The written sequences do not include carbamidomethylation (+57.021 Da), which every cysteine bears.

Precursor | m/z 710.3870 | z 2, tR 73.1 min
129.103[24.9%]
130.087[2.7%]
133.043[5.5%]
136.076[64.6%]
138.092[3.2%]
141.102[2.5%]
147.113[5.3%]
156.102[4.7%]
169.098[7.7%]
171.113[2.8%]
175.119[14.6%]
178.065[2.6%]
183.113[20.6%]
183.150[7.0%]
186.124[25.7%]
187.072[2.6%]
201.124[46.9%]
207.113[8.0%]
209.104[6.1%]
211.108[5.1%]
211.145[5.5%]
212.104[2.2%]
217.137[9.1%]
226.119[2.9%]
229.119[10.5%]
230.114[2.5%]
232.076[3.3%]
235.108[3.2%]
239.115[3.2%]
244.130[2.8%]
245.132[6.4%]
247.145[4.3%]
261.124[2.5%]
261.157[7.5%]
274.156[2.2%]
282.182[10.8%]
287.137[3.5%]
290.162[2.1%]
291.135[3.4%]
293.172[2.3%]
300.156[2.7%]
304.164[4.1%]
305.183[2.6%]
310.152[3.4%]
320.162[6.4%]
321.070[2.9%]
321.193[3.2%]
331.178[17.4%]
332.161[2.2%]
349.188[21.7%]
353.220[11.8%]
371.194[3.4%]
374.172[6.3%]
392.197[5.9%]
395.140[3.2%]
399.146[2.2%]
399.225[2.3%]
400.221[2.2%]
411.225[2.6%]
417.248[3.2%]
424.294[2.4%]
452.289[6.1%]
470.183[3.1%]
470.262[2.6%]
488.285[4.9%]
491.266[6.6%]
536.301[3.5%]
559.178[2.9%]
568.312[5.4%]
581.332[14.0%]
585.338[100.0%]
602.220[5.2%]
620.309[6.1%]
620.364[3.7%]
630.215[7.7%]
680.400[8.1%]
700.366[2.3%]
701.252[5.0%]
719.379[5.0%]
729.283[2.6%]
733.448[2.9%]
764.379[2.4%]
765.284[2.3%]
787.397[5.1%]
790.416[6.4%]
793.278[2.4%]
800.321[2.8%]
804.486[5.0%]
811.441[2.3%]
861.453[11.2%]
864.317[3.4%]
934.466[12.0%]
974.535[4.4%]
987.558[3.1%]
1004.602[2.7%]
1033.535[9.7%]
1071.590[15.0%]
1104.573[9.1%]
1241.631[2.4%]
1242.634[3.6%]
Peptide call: GKYPLAAVEVMNK
Probability: 99%
Modifications: none
Molecular formula: C64H106N16O18S
Calculated monoisotopic mass: 1418.7592 Da
Backbone bonds with an ion: 11 of 12
Protein's organism: Fusobacterium nucleatum
Measured neutral mass: 1418.759 Da
Ions assigned: 147.113 -> y1+, 261.157 -> y2+, 392.197 -> y3+, 491.266 -> y4+, 620.309 -> y5+, 719.379 -> y6+, 790.416 -> y7+, 861.453 -> y8+, 974.535 -> y9+, 1071.590 -> y10+, 536.301 -> y10++, 186.124 -> b2+, 349.188 -> b3+, 129.103 -> y1-H2O+, 130.087 -> y1-NH3+, 244.130 -> y2-NH3+, 169.098 -> b2-NH3+, 331.178 -> b3-H2O+, 332.161 -> b3-NH3+, 321.193 -> a3+, 282.182 -> internal PLA, 300.156 -> internal AVE, 353.220 -> internal PLAA, 371.194 -> internal AAVE, 399.225 -> internal AVEV, 452.289 -> internal PLAAV, 581.332 -> internal PLAAVE, 136.076 -> imm Y
Another precursor seems to contribute: EVYACCTHAVFSDPAIER/3 at m/z 708.99, with 175.119 -> y1+, 229.119 -> b2+, 304.164 -> y2+, 417.248 -> y3+, 488.285 -> y4+, 585.338 -> y5+, 700.366 -> y6+, 787.397 -> y7+, 934.466 -> y8+, 1033.535 -> y9+, 1104.573 -> y10+, 1241.631 -> y11+

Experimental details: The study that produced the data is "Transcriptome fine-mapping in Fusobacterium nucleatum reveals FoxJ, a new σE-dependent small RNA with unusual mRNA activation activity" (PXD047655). The sample material stems from Fusobacterium nucleatum subsp. nucleatum ATCC 23726. Sample details: strain: ATCC 23726; material: cells; genome: NZ_CP028109.1. enzyme=trypsin. Fragment spectra were generated by HCD and measured on Orbitrap Fusion.